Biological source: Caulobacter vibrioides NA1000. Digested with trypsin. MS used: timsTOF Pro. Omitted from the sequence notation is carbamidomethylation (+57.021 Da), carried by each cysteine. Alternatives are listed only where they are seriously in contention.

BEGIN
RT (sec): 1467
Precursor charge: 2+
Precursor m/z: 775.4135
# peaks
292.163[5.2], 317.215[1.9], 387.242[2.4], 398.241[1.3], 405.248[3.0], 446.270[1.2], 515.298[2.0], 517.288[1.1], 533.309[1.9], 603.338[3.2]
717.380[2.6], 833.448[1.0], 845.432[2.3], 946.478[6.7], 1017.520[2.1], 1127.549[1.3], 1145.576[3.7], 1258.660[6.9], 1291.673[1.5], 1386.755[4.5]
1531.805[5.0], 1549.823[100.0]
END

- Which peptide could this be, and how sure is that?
  YKIQATQAEAEGLK
P(correct): 0.99

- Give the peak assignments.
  {"b2": 292.16, "y3": 317.22, "b3-18": 387.24, "b3": 405.25, "b4-18": 515.30, "b4": 533.31, "y7": 717.38, "b7": 833.45, "y8": 845.43, "y9": 946.48, "y10": 1017.52, "y11": 1145.58, "y12": 1258.66, "y13": 1386.76, "parent": 1549.82}

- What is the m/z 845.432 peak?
  The identity of the m/z 845.432 peak is y8: the last 8 residues (QAEAEGLK), charge 1+.

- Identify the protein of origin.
  CBS domain containing protein (CCNA_02709, A0A0H3CBA0), residues 124 to 137.

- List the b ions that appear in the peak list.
  b2, b3, b4 and b7.

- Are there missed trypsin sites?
  It contains 1, located after K2.